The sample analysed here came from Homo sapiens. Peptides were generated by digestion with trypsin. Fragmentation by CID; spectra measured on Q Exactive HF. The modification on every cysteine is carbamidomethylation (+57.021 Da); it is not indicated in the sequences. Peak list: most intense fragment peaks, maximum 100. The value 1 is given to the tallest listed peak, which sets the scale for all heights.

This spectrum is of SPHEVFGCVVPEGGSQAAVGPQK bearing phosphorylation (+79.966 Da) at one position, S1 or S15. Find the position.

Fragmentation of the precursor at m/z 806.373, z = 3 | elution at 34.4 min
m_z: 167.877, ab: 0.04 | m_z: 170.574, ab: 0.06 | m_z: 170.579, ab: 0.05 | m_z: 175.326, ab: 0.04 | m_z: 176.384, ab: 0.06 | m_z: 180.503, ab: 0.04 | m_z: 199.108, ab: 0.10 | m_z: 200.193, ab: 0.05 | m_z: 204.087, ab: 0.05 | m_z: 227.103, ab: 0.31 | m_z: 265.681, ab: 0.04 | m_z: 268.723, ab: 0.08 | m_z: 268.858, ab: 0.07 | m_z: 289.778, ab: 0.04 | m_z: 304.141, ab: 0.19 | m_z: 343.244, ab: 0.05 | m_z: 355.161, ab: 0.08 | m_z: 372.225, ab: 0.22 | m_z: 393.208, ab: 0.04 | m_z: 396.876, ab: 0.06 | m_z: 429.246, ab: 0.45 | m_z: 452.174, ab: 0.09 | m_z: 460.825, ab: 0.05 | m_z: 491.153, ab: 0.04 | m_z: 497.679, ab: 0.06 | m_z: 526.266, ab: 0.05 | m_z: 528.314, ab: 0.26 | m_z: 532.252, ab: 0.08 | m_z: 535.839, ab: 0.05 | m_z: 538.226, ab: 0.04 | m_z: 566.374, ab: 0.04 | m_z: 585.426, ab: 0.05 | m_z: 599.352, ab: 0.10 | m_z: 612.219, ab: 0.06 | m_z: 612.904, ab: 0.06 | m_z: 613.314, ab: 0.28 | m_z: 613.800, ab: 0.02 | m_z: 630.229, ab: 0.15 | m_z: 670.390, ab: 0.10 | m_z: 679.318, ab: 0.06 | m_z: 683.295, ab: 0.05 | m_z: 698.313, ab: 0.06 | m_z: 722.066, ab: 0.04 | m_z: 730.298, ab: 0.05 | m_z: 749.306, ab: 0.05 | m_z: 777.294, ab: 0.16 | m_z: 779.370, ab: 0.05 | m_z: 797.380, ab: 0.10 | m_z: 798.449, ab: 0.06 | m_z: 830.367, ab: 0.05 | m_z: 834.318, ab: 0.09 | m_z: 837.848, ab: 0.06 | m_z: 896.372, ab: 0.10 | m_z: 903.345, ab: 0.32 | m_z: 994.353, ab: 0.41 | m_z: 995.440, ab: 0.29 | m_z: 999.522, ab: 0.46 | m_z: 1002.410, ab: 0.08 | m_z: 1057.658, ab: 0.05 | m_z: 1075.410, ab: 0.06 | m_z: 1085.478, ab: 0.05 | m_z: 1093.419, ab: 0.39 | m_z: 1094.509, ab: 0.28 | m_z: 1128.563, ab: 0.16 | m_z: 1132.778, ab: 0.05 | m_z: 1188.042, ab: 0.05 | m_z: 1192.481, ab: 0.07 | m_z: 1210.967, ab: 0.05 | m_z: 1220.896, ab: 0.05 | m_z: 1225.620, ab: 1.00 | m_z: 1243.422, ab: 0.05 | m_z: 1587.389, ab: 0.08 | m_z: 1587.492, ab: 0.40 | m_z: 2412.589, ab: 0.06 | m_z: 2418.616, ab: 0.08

Modified at S1: S(+79.97)PHEVFGCVVPEGGSQAAVGPQK. The ion evidence from b8 at 994.353, y11 at 999.522 and y13 at 1225.620 matches a modified S1 and not a modification on S15.

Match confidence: very high
Annotation: y3 at 372.225, y4 at 429.246, y5 at 528.314, y6 at 599.352, y7 at 670.390, y8 at 798.449, y11 at 999.522, y12 at 1128.563, y13 at 1225.620, y13²⁺ at 613.314, b5 at 630.229, b6 at 777.294, b7 at 834.318, b8 at 994.353, b8²⁺ at 497.679, b9 at 1093.419, b10 at 1192.481, b3-H3PO4 at 304.141, b5-H3PO4 at 532.252, b5-H2O at 612.219, b6-H3PO4 at 679.318, b8-H3PO4 at 896.372, b9-H3PO4 at 995.440, b9-H2O at 1075.410, b10-H3PO4 at 1094.509, a6 at 749.306, int(PE-CO) at 199.108, int(PE) at 227.103